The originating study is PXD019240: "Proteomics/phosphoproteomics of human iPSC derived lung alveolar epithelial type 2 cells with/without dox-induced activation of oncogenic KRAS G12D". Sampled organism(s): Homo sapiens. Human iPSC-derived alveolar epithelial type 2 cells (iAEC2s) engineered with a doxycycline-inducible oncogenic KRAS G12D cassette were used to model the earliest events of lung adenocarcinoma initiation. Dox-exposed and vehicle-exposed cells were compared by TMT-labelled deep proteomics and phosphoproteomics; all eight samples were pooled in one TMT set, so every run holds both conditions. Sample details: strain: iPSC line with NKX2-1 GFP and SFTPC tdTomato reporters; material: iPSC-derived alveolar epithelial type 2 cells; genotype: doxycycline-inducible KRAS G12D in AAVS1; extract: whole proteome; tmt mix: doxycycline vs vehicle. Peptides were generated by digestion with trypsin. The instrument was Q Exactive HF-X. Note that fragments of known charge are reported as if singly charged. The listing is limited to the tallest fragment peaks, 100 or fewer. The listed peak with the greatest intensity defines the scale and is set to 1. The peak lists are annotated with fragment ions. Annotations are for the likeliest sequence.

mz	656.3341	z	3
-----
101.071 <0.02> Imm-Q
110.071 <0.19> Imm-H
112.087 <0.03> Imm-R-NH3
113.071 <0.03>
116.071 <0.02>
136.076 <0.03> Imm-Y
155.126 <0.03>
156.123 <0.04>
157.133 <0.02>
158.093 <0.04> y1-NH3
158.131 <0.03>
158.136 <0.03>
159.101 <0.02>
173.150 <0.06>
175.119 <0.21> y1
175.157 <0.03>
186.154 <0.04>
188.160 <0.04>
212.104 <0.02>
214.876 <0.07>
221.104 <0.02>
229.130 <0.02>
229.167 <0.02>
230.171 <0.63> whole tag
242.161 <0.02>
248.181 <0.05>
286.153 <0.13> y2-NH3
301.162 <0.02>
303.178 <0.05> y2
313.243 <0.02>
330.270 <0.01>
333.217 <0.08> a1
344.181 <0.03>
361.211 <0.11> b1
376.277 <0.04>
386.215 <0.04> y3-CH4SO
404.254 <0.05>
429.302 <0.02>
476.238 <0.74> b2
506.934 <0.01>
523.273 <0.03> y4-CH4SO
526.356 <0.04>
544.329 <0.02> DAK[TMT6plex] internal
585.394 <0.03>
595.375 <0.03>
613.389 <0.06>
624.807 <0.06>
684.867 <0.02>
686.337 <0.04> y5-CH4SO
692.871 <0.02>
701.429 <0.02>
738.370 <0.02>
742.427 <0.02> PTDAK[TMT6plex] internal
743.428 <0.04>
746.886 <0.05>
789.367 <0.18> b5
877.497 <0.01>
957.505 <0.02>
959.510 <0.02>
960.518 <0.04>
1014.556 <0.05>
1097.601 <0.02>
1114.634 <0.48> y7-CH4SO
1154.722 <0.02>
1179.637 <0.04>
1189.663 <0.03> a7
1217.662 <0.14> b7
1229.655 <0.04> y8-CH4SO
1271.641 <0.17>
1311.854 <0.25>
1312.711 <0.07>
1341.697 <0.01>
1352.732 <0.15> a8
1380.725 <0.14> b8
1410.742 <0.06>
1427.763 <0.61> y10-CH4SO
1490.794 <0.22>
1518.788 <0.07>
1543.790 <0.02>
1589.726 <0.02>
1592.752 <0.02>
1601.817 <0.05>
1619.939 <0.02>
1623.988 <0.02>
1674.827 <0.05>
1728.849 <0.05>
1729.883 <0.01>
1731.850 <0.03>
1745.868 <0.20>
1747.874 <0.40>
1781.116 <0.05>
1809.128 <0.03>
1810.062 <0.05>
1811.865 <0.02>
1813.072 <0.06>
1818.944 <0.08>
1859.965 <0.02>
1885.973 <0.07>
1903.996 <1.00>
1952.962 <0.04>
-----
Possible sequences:
1) [TMT6plex]-MDPTDAK[TMT6plex]YHM[Oxidation]QR (99%)
Modified residues: a TMT 6/10/11-plex tag on the N-terminus, a TMT 6/10/11-plex tag on K7 and oxidation on M10
Calculated mass: 1965.9806 Da
Share of listed intensity explained: 48%
Cleavages seen: 7 of 11
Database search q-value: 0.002
Source protein: Hsp90 co-chaperone Cdc37 (CDC37, Q16543)
Organism: Homo sapiens